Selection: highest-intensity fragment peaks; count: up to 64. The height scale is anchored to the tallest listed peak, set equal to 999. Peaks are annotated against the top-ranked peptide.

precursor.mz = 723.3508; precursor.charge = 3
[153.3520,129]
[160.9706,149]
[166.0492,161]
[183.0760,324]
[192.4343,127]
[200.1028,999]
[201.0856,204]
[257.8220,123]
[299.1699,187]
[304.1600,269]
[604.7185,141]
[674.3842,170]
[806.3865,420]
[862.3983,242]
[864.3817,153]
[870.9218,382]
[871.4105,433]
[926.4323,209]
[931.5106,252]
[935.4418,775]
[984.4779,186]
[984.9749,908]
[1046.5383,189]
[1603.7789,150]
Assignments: {"b(2)-17": 183.0760, "b(2)": 200.1028, "b(3)": 299.1699, "y(2)": 304.1600, "y(5)": 674.3842, "y(13)(2+)": 806.3865, "y(14)-17(2+)": 862.3983, "y(14)(2+)": 870.9218, "y(15)-18(2+)": 926.4323, "y(7)": 931.5106, "y(15)(2+)": 935.4418, "y(16)(2+)": 984.9749, "y(8)": 1046.5383}
Rank 1: AQVEETTSEFDKEKLQ(+0.98)ER [very likely]
From protein: Chaperonin GroEL (groEL, A0ABM5LTA9) | Residues: 349-366 | Neutral mass: 2167.031 Da | Stretches of unproven order: A1-Q2, T6-F10, K12-E13, K14-Q16, E17-R18

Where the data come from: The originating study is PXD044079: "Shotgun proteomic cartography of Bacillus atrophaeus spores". Species: Bacillus atrophaeus ATCC 9372. Experimental condition: strain: ATCC 9372; material: spores; extract: SDS-PAGE single band, trypsin digest. enzyme=trypsin. MS/MS acquired on Q Exactive HF.